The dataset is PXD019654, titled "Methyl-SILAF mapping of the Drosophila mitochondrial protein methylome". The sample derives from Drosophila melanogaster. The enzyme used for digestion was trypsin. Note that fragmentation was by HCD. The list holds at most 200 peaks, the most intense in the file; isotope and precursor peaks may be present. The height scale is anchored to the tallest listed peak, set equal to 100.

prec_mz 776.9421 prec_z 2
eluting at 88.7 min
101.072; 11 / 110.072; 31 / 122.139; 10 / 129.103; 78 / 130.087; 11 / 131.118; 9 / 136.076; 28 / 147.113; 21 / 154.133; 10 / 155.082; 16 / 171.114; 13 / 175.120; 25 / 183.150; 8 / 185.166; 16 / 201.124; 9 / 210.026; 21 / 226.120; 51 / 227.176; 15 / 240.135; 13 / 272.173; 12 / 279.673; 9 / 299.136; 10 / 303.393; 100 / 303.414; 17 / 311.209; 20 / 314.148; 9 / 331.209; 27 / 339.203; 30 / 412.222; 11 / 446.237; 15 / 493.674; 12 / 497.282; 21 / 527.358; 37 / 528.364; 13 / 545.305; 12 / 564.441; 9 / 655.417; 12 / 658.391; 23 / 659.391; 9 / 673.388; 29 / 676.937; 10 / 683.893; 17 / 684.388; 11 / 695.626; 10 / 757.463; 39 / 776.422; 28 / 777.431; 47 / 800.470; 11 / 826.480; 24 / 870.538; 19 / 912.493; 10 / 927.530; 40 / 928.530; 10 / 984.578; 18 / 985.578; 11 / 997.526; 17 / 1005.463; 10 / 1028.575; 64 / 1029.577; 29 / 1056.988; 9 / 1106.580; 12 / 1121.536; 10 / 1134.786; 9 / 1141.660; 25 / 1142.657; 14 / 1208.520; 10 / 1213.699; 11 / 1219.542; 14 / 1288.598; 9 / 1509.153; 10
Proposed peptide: VSPGAITTGNGAPIGIK (high, 99%)
PTMs: none | Elemental formula: C68H117N19O22 | Theoretical neutral mass: 1551.8621 Da | Mass error: +4.9 ppm | Matched intensity: 36% | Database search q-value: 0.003 | Protein: Catalase (Cat, P17336) | Position in protein: 20-36 | Precursor neutral mass: 1551.870 Da | Specificity: one end was not made by the enzyme | Residues whose order the peaks leave open: V1-S2, P3-A5, G9-N10, G11-A12, P13-I16
Annotated peaks: 129.103 is y(1)-H2O, 130.087 is y(1)-NH3, 147.113 is y(1), 226.120 is internal PGA, 339.203 is internal PGAI, 412.222 is b(5), 527.358 is y(5), 528.364 is y(5) isotope, 655.417 is y(7), 683.893 is y(15)++, 684.388 is y(15)++ isotope, 826.480 is y(9), 927.530 is y(10), 928.530 is y(10) isotope, 1028.575 is y(11), 1029.577 is y(11) isotope, 1141.660 is y(12), 1142.657 is y(12) isotope